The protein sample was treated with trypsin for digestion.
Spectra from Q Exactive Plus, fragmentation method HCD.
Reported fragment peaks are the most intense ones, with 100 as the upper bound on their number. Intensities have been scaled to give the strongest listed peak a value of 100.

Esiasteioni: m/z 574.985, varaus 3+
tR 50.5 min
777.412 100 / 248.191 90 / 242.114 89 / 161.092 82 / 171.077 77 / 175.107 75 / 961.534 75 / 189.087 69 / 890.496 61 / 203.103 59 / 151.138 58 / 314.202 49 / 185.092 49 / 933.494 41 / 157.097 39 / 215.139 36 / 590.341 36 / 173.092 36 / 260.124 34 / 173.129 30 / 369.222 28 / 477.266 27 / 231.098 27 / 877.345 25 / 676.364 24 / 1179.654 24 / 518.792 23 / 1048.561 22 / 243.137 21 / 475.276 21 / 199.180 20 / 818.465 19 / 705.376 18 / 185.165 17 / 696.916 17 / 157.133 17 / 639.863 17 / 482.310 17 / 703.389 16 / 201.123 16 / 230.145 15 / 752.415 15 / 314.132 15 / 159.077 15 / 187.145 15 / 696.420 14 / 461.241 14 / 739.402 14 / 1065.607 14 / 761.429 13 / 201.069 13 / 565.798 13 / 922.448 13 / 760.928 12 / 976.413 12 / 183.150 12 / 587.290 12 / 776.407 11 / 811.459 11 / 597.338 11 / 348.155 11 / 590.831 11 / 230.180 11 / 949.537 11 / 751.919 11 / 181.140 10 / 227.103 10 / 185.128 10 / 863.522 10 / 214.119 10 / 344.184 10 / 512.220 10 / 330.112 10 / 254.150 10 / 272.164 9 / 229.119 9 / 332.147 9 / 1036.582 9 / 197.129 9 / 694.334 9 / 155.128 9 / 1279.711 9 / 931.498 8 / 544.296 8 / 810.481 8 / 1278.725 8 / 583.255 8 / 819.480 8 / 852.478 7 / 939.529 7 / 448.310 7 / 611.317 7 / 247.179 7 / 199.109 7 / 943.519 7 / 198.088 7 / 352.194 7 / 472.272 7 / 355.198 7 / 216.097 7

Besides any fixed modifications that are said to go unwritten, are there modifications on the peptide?
Yes. Mods: a SILAC label on K7 and a SILAC label on K14.

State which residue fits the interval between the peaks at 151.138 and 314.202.
They sit 163.064 apart, and that matches tyrosine (Y) (residue mass 163.063).

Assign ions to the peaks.
y1 +K[Label:2H(4)] = 151.138; y2 +Y = 314.202; y3 +Y = 477.266; y4 +I = 590.341; y5 +D = 705.376; y6 +L = 818.465; y7 +D = 933.494; y8 +K[Label:2H(4)] = 1065.607; y9 +N = 1179.654; y10 +V = 1278.725; y10++ = 639.863; y12++ +EL = 760.928; y13++ +T = 811.459; b2 +TT = 203.103; b3 +E = 332.147; b5 +LV = 544.296; y5-H2O++ = 344.184; y12-H2O++ = 751.919; y12-NH3++ = 752.415; b2-H2O = 185.092; b3-H2O = 314.132; a2 = 175.107; y12++ isotope = 761.429

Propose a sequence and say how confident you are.
TTELVNK[Label:2H(4)]DLDIYYK[Label:2H(4)]
How sure: 99%
Other possibilities: none

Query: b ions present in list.
b2, b3 and b5.

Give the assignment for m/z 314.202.
The annotation at m/z 314.202 is y2, which stands for the last 2 residues (YK), charge 1+.